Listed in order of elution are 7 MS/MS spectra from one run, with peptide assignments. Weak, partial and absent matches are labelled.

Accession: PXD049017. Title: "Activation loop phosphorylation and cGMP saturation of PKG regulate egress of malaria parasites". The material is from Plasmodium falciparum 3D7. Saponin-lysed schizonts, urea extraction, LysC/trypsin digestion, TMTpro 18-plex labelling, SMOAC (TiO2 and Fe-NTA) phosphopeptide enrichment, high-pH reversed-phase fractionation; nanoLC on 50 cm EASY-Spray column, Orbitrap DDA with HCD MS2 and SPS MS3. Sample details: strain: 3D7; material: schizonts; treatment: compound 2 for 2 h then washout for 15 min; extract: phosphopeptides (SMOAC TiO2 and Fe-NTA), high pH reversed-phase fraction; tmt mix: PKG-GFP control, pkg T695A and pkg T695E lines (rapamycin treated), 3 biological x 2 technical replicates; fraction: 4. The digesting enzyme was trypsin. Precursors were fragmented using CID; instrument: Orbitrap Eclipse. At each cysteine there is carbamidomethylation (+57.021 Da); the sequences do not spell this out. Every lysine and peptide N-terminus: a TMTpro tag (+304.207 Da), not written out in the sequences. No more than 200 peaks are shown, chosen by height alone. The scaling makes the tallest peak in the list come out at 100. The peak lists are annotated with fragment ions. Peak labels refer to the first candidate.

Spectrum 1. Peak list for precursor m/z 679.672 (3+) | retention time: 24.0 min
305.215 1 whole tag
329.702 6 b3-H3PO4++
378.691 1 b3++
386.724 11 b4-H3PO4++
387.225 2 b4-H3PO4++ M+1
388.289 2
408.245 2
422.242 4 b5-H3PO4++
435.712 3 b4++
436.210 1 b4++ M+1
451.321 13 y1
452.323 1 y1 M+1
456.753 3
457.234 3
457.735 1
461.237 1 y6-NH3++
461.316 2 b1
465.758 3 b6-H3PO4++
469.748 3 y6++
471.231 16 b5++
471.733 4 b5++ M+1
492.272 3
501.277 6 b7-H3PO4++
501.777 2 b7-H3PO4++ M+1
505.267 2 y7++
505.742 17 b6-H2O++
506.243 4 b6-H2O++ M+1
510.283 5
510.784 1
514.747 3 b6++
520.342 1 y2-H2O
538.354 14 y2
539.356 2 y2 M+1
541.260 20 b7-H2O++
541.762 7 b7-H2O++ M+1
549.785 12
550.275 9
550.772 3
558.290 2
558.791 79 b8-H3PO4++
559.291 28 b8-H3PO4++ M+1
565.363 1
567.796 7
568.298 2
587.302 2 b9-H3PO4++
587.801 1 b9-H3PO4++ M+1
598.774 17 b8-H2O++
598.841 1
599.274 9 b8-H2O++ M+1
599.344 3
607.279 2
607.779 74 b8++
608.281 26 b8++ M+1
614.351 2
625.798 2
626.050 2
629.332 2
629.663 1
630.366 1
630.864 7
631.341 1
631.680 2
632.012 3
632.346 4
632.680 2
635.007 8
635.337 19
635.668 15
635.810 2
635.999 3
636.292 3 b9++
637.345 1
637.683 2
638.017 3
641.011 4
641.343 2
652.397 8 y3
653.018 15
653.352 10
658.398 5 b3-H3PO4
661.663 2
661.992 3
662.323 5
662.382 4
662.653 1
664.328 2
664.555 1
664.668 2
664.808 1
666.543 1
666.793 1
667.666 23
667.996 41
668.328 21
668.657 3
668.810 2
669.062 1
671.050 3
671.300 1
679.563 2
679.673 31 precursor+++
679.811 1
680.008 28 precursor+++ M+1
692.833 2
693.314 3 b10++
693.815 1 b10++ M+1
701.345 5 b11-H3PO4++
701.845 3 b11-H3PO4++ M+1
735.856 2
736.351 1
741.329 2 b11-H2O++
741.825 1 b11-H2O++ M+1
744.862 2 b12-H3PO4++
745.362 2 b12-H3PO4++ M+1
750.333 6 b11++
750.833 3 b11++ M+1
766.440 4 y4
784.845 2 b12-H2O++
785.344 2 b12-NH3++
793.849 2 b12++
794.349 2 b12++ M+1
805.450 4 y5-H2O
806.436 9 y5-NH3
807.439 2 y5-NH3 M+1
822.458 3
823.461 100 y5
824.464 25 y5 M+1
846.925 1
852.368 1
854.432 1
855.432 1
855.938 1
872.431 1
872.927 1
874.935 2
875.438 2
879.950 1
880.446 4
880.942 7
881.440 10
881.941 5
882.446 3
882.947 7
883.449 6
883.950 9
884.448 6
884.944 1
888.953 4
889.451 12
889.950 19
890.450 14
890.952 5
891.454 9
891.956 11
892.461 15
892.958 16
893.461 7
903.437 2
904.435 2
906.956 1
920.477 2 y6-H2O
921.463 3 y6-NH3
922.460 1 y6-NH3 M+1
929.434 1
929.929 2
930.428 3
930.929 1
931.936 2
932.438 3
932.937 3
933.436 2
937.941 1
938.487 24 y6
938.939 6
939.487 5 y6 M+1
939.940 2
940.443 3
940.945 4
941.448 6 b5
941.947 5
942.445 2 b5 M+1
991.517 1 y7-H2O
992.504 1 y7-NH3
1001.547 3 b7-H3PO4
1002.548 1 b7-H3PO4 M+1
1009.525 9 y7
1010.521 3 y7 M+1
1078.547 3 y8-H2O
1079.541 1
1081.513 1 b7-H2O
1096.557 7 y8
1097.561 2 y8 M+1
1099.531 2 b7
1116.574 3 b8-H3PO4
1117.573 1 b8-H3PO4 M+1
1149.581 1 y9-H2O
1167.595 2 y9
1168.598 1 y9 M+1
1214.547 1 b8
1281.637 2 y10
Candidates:
  RQS(+79.97)NASAN(+0.98)GNNSK (fairly confident, 90%)
Residues the ladder does not order: Q2-S3

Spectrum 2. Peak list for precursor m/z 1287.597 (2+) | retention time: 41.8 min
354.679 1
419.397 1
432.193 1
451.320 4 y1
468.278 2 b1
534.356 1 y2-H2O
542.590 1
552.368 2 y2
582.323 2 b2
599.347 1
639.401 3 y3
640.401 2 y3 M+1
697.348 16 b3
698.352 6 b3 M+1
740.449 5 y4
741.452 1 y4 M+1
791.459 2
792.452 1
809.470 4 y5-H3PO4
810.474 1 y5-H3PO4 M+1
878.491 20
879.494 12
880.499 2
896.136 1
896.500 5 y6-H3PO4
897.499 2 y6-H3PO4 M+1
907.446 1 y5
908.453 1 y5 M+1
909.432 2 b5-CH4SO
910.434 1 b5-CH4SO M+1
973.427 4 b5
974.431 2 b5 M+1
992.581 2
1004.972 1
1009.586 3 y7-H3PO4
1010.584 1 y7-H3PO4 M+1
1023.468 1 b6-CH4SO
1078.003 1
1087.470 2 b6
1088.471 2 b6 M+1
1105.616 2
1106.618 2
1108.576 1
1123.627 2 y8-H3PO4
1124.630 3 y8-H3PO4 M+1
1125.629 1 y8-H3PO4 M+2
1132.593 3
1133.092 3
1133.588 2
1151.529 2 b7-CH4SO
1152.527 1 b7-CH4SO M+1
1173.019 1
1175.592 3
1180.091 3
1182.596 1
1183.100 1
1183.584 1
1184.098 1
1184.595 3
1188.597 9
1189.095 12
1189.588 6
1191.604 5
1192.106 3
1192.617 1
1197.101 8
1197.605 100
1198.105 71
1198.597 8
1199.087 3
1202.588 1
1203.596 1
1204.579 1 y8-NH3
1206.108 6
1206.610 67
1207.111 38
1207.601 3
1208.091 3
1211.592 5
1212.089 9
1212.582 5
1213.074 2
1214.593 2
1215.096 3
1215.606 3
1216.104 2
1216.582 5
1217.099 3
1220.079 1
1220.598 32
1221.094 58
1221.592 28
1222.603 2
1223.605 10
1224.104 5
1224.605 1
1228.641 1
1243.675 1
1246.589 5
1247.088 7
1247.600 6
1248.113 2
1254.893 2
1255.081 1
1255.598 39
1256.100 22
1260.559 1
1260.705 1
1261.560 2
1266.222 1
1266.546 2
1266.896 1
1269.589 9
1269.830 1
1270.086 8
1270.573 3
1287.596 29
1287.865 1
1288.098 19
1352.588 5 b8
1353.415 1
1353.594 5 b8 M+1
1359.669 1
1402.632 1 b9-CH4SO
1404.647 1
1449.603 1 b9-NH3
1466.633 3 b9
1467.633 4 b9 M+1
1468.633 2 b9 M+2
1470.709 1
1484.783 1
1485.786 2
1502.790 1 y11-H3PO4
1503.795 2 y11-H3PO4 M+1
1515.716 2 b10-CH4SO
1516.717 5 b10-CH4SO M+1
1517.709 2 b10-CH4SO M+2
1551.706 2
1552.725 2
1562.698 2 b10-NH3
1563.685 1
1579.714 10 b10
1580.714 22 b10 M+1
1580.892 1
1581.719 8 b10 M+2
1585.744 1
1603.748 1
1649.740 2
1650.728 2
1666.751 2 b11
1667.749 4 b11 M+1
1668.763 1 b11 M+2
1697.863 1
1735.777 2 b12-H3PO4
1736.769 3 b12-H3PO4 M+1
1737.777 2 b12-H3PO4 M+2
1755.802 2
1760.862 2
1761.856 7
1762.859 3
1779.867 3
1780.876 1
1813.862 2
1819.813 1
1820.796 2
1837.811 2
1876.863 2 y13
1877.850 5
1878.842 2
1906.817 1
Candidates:
  YNDM(+15.99)ENQHNLSS(+79.97)TSTK selected as M+1 (fairly confident, 85%)
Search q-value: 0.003; Residues the ladder does not order: M4-E5, Q7-H8

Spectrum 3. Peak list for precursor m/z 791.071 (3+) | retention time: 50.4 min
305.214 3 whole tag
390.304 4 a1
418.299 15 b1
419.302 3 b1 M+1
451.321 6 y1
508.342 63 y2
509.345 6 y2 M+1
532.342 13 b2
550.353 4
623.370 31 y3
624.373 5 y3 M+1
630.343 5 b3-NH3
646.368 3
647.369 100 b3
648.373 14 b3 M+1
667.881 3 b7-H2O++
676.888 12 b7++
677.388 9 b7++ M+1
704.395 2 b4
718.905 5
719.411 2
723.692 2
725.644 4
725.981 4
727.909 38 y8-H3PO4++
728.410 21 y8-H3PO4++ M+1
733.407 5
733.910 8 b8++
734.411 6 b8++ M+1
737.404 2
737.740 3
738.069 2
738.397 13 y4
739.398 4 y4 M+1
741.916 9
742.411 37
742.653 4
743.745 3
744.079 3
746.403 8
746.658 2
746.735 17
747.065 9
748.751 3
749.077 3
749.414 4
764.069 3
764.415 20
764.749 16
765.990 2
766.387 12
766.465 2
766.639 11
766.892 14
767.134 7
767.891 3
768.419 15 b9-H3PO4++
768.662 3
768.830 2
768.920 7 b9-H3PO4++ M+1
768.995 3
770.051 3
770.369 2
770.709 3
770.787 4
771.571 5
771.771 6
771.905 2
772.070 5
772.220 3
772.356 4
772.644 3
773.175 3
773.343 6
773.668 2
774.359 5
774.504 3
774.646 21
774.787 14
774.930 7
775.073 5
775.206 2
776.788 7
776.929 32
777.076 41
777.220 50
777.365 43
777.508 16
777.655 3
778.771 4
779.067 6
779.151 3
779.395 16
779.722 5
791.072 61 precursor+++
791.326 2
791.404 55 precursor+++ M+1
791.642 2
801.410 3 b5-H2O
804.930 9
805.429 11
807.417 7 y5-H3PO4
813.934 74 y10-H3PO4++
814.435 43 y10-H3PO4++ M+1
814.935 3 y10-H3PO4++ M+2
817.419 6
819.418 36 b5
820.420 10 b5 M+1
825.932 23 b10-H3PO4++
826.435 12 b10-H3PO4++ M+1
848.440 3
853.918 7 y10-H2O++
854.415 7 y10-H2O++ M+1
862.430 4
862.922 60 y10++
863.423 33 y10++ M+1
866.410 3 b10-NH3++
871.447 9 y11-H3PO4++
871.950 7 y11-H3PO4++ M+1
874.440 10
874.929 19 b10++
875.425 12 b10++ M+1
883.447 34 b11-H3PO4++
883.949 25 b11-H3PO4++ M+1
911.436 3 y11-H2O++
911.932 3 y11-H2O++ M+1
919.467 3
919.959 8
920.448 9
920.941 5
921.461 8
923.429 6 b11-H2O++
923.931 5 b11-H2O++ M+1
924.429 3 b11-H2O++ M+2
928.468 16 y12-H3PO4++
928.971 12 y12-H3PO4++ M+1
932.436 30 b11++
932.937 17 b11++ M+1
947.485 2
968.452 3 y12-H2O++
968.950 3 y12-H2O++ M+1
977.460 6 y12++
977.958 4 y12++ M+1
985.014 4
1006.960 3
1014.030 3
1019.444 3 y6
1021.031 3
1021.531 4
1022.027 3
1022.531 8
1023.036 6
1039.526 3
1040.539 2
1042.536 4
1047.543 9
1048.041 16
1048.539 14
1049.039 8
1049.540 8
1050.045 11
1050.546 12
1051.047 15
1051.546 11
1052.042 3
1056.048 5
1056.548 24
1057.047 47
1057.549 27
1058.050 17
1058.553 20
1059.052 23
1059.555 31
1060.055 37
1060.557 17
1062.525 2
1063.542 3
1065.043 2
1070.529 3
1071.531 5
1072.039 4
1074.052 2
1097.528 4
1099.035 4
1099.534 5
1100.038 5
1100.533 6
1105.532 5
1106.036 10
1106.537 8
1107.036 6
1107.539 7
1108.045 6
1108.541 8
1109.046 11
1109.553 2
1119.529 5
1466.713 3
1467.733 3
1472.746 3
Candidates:
  INN(+0.98)GDTKNS(+79.97)DDGK (fairly confident, 90%)
Residues the ladder does not order: T6-K7

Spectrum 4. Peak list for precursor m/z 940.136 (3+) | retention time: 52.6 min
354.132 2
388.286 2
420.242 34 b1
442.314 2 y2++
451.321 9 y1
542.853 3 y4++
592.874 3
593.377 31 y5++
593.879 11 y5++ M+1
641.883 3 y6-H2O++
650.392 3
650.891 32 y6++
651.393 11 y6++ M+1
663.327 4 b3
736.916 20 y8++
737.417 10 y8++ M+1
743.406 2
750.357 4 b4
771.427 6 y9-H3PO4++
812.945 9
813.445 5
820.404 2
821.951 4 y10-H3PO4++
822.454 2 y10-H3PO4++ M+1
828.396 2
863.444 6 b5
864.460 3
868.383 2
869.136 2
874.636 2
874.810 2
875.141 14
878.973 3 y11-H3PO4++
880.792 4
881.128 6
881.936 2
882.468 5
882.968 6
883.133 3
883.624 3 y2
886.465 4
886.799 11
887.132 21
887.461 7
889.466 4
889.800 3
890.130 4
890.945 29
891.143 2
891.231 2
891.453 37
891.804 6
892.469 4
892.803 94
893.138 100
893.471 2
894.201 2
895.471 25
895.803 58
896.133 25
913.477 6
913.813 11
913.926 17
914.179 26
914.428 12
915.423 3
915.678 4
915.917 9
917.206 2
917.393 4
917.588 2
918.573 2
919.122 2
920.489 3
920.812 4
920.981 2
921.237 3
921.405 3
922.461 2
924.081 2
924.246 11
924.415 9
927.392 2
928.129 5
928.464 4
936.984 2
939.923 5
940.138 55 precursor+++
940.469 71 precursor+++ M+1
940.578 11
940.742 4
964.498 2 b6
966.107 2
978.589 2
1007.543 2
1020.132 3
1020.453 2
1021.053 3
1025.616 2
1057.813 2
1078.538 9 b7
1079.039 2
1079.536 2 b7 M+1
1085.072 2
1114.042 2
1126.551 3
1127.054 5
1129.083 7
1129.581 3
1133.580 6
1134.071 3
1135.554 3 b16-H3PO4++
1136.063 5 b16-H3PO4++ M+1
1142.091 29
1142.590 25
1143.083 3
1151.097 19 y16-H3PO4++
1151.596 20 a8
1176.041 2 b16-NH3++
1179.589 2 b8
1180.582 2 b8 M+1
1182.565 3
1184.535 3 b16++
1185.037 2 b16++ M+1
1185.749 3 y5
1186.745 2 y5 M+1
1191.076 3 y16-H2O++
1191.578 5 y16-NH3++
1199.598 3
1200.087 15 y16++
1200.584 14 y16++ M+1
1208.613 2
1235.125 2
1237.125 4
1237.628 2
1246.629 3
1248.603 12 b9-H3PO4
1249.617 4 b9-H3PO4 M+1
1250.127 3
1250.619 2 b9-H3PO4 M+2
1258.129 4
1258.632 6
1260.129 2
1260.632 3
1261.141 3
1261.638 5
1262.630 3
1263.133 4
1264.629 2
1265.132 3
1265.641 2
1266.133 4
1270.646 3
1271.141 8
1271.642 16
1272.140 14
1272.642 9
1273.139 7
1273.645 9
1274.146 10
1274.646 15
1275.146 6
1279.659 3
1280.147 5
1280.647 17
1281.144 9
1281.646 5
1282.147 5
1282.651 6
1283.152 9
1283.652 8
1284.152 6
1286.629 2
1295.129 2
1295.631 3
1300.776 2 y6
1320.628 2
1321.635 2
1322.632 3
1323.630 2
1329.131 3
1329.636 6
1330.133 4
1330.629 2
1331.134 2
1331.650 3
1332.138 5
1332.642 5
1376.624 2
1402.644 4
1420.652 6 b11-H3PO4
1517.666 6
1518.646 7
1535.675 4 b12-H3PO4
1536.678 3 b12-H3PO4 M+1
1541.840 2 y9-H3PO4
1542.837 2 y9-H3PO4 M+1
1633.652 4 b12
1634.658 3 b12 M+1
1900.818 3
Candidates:
  N(+0.98)NESLTNTS(+79.97)GDDTSNKK (fairly confident, 90%)
Residues the ladder does not order: N2-E3, G10-D11, S14-N15

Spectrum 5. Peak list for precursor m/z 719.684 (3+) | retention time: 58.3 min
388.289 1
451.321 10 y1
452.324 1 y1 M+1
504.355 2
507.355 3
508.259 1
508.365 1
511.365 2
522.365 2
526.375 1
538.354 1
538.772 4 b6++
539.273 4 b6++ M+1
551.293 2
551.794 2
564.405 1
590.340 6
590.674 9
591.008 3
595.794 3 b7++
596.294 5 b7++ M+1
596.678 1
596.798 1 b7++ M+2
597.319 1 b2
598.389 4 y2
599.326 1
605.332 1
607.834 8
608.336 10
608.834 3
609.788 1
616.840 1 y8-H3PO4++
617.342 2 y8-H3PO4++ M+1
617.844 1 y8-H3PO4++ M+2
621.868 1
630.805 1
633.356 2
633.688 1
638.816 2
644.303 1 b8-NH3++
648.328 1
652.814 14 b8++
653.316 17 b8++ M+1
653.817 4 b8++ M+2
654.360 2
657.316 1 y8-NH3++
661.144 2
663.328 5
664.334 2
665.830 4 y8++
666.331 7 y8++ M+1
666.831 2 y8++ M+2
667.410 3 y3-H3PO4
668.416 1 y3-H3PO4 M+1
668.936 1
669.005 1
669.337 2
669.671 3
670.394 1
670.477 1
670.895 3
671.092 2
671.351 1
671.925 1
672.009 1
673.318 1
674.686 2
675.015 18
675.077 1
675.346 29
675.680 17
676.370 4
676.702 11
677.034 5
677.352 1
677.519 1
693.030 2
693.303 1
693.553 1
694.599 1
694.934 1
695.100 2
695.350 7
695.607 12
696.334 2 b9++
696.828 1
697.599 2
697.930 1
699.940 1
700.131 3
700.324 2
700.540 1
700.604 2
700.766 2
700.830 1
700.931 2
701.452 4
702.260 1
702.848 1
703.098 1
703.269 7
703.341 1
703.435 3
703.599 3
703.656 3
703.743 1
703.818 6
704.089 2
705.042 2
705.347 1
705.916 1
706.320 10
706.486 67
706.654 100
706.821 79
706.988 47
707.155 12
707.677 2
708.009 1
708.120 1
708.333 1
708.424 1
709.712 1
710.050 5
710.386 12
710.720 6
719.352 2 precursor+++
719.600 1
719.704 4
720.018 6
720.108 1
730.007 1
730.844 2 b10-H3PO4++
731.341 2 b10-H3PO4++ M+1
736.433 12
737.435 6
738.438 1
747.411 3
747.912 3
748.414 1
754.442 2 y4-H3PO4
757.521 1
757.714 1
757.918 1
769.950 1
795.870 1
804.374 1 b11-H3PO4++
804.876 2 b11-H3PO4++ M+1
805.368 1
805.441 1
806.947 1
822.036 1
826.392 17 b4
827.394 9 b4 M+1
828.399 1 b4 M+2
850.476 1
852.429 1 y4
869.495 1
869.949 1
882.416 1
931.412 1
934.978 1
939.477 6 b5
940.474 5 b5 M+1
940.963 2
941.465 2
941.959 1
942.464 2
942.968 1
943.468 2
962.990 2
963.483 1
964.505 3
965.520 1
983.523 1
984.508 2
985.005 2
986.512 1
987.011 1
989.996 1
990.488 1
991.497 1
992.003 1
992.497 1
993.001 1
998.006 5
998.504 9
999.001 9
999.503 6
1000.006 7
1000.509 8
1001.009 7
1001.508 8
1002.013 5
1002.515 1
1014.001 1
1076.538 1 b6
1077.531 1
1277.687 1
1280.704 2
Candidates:
  YENDLHNNSS(+79.97)FK selected as M+1 (leaning, 80%)
  YENDLHNNS(+79.97)SFK selected as M+1 (doubtful, 10%)
Localization is not certain.

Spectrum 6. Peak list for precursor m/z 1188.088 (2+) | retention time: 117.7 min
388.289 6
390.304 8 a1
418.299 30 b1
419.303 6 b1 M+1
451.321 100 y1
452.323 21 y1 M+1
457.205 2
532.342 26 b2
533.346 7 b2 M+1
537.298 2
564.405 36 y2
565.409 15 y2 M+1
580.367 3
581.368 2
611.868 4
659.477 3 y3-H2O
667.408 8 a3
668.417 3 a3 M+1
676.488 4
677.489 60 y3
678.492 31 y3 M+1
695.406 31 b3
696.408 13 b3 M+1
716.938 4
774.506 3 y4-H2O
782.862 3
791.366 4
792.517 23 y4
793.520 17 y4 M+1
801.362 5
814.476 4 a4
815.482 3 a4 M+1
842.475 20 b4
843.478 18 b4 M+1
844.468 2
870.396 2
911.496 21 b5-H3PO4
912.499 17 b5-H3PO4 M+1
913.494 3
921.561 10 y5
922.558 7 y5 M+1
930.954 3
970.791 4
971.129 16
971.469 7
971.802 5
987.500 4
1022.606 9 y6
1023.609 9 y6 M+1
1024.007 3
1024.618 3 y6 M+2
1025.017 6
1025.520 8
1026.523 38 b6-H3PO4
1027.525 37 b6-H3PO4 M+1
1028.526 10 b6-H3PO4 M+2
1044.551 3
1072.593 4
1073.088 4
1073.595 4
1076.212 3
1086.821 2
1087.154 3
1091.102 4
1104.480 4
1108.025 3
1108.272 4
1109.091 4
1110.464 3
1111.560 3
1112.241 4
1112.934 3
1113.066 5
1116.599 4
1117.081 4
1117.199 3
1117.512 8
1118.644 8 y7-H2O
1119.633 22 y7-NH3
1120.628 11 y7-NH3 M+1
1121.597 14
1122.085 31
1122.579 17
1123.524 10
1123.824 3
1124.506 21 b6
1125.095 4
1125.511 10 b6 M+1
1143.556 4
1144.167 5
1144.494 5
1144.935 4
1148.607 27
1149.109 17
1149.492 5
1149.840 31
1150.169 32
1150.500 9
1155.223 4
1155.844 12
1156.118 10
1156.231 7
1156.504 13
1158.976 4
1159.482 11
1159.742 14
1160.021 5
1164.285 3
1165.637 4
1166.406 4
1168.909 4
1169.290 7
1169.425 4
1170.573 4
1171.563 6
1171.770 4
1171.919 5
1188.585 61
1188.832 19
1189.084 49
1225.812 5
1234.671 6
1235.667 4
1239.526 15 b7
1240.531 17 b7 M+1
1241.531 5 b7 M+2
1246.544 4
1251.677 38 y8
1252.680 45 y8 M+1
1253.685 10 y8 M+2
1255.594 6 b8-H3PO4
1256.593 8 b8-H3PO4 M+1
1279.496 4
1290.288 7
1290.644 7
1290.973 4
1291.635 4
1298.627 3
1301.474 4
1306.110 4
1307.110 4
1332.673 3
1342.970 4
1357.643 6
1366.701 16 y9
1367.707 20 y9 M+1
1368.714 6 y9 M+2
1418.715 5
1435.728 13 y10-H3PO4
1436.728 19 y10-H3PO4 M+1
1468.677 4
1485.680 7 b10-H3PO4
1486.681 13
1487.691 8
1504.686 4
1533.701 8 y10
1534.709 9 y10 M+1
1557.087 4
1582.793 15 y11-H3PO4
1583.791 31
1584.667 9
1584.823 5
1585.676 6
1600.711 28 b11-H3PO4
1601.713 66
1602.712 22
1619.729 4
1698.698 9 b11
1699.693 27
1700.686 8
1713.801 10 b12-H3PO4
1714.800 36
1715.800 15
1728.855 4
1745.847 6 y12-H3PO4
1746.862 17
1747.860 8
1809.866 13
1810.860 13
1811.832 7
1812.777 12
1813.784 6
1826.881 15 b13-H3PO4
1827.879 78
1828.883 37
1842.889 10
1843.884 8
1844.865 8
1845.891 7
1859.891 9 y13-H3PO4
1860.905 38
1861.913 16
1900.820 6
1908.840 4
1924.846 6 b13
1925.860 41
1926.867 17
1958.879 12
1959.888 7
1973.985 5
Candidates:
  INYFS(+79.97)DDNTEDIIK (confident, 99%)
Residues the ladder does not order: none

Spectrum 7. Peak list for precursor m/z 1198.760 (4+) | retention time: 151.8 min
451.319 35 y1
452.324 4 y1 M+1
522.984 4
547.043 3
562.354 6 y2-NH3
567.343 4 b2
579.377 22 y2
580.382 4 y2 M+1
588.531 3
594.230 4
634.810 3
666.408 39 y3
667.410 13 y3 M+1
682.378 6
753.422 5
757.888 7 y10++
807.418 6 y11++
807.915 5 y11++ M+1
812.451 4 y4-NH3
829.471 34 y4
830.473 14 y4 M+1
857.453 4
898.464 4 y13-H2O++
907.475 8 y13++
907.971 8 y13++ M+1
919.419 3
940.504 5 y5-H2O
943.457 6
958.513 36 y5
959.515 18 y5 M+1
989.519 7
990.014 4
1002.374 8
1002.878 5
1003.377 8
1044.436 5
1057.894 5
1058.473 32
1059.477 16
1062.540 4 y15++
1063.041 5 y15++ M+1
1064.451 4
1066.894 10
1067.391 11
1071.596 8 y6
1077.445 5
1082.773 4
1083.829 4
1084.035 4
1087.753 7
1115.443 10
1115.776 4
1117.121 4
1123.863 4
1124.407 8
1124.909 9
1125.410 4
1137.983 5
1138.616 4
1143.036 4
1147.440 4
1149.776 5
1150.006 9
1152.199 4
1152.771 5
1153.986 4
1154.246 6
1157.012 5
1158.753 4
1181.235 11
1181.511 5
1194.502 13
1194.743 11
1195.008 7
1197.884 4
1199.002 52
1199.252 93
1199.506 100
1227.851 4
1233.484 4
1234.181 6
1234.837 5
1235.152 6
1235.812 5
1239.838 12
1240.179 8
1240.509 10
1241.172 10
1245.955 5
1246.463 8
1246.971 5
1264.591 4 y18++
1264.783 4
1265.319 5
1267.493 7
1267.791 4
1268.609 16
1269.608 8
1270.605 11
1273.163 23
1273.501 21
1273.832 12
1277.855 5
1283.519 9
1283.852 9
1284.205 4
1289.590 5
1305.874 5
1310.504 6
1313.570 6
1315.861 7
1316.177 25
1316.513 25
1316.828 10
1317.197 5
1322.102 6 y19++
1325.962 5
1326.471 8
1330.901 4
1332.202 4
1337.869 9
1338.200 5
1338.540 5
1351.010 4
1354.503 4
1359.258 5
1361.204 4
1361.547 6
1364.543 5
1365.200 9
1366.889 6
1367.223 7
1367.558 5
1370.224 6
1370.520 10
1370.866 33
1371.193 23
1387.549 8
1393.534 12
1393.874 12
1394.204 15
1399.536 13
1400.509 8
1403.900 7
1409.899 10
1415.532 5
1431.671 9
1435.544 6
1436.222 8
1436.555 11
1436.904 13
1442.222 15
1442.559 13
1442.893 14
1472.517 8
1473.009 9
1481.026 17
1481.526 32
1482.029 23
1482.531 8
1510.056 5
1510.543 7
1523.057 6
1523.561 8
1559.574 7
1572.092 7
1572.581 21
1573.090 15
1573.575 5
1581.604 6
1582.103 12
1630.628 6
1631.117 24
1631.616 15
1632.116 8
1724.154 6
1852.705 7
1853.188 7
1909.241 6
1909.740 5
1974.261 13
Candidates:
  YVDMNDPIY(+79.97)DS(+79.97)EIEDEN(+0.98)CFYTVVNAEEIEYSQK selected as M+1 (doubtful, 20%)
  YVDMN(+0.98)DPIY(+79.97)DS(+79.97)EIEDENCFYTVVNAEEIEYSQK selected as M+1 (doubtful, 15%)
  Y(+79.97)VDMNDPIY(+79.97)DSEIEDENCFYTVVNAEEIEYSQK selected as M+2 (doubtful, 15%)
  YVDMNDPIY(+79.97)DSEIEDENCFY(+79.97)TVVNAEEIEYSQK selected as M+2 (doubtful, 10%)